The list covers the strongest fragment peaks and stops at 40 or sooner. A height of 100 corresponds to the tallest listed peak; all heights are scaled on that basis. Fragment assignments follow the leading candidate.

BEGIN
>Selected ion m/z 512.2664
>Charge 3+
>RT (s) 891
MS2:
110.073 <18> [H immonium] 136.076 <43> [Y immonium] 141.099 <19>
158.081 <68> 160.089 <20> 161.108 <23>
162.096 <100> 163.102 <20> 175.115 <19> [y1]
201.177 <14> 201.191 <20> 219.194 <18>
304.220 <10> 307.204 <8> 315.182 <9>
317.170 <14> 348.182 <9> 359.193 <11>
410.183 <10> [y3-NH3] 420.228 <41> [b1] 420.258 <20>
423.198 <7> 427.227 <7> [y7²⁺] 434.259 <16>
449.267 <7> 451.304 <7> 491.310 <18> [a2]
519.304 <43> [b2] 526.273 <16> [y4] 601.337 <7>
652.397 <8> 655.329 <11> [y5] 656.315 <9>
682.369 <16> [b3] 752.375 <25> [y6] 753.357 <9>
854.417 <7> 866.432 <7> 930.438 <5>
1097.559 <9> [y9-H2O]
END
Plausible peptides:
1. [iTRAQ8plex]-DVYTPEVHDR (confidence 0.99)
Modified residues: an iTRAQ 8-plex tag on the N-terminus
Formula: C60[13C]7H103N18[15N]O22
Matched intensity: 37%
Backbone bonds with an ion: 7 of 9
Species: Thermococcus eurythermalis
Precursor neutral mass: 1533.777 Da
Order not fixed by the main ion series: V7-D9

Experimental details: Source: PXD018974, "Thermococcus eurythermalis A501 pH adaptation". The biological material was derived from Thermococcus eurythermalis. Enzymatic digestion was performed using trypsin. MS used: TripleTOF 5600.